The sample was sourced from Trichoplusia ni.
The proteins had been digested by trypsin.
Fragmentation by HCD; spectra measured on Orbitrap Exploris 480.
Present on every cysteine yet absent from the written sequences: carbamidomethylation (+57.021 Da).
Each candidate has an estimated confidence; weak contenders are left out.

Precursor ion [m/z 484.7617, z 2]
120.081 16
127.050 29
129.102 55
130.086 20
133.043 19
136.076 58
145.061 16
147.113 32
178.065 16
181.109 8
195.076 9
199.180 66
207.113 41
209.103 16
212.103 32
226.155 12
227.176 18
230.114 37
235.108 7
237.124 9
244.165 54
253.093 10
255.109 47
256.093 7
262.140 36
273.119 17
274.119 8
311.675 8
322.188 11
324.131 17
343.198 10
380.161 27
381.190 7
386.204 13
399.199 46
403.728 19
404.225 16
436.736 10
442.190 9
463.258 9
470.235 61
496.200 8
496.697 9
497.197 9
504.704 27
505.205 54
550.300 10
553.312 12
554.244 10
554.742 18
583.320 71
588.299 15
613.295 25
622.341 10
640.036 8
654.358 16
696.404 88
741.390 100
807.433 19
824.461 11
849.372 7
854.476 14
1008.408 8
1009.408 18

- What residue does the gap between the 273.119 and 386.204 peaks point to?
  Delta = 113.085; match: leucine or isoleucine (L/I) (residue mass 113.084).

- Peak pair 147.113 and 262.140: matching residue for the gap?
  Observed 115.027, residue mass 115.027, matched to aspartate (D).

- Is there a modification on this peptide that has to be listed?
  Yes, the following: carbamylation on the N-terminus.

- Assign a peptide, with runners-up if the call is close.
  [Carbamyl]-TQLIAHDK [90%]

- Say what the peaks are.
  147.113: y_1
262.140: y_2
399.199: y_3
470.235: y_4
583.320: y_5
696.404: y_6
824.461: y_7
145.061: b_1
273.119: b_2
386.204: b_3
129.102: y_1-H2O
130.086: y_1-NH3
381.190: y_3-H2O
807.433: y_7-NH3
403.728: y_7-H2O^2
404.225: y_7-NH3^2
255.109: b_2-H2O
256.093: b_2-NH3
322.188: int(IAH)
324.131: int(AHD)

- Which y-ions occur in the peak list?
  y1, y2, y3, y4, y5, y6 and y7.

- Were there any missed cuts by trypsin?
  None were missed.

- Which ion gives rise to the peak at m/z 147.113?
  You are looking at y_1 at m/z 147.113, which corresponds to the last residue (K), charge 1+.